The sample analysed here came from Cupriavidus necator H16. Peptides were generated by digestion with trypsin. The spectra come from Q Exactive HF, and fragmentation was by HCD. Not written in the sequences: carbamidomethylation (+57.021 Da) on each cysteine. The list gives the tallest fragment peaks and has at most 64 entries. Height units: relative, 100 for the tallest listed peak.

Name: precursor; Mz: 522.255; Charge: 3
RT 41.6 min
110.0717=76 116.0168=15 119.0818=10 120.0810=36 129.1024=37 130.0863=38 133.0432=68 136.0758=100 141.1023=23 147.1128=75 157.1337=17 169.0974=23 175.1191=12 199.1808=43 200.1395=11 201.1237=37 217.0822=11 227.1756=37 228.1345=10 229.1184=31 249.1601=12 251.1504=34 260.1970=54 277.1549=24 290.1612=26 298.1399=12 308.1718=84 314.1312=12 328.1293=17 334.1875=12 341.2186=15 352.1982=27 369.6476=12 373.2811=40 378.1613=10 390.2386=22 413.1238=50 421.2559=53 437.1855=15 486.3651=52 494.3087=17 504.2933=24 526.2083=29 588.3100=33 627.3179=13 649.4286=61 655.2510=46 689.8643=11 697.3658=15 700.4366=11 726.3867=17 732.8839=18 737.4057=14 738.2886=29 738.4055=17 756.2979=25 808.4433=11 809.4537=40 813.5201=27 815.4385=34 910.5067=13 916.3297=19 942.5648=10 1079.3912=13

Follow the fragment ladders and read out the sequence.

With m/z 522.255 and charge 3+, the precursor has a neutral mass of 1563.743 Da.

Starting from water plus a proton (19.018), the y series reads from the C-terminus:
y1 147.1128: +128.0950 = K
y2 260.1970: +113.0842 = L/I
y3 373.2811: +113.0841 = L/I
y4 486.3651: +113.0840 = L/I
y5 649.4286: +163.0635 = Y
y6 809.4537: +160.0251 = C(+57.02)
y7 910.5067: +101.0530 = T
What remains between the final y ion and the whole peptide (MH+)? 654.24 = a gap, not read here

b ions read from the N-terminal end; the starting point is a proton (1.007):
b ion 413.1238: +412.1165 = a gap, not read here
b ion 526.2083: +113.0845 = L/I
b ion 655.2510: +129.0427 = E
b ion 756.2979: +101.0469 = T
b ion 916.3297: +160.0318 = C(+57.02)
b ion 1079.3912: +163.0615 = Y

These steps get as far as (412.1165 Da)LETCYLLLK, leaving the gaps open. Read L as L or I.

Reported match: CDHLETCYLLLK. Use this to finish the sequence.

C(cam)DH accounts for the 412.1165 gap (calc. 412.117).
Total: 1563.743 Da calculated, 1563.743 Da from the precursor.

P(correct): 0.99
Identified fragments:
110.0717: Imm-H
129.1024: y(1)-H2O
130.0863: y(1)-NH3
133.0432: a(1)
136.0758: Imm-Y
147.1128: y(1)
199.1808: int(LL-CO)
227.1756: int(LL)
249.1601: int(YL-CO)
251.1504: int(HL)
260.1970: y(2)
277.1549: int(YL)
328.1293: b(5)(2+)
369.6476: b(6)-H2O(2+)
373.2811: y(3)
390.2386: int(YLL)
413.1238: b(3)
437.1855: int(CYL)
486.3651: y(4)
526.2083: b(4)
649.4286: y(5)
655.2510: b(5)
738.2886: b(6)-H2O
756.2979: b(6)
809.4537: y(6)
910.5067: y(7)
916.3297: b(7)
1079.3912: b(8)